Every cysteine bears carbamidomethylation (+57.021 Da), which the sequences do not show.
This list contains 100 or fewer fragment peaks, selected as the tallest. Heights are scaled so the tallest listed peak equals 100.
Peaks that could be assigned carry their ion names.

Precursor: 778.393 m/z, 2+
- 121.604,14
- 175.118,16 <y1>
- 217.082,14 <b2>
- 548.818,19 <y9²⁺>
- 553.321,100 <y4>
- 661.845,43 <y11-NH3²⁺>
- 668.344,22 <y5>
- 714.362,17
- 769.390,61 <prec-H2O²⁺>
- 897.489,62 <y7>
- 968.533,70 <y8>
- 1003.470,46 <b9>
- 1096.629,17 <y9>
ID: SEQDKATKDHQIR
Confidence: confident
Runners-up: none close
Modifications: none
Calculated mass: 1554.7750 Da
Bond coverage: 7 of 12
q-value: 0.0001
Measured neutral mass: 1554.771 Da
Stretches of unproven order: S1-E2, Q3-D4, T7-K8, H10-I12

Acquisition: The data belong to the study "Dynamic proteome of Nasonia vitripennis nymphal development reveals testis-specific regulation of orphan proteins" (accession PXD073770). The sample derives from Nasonia vitripennis. Digest: trypsin. Tandem mass spectra were obtained on Q Exactive HF.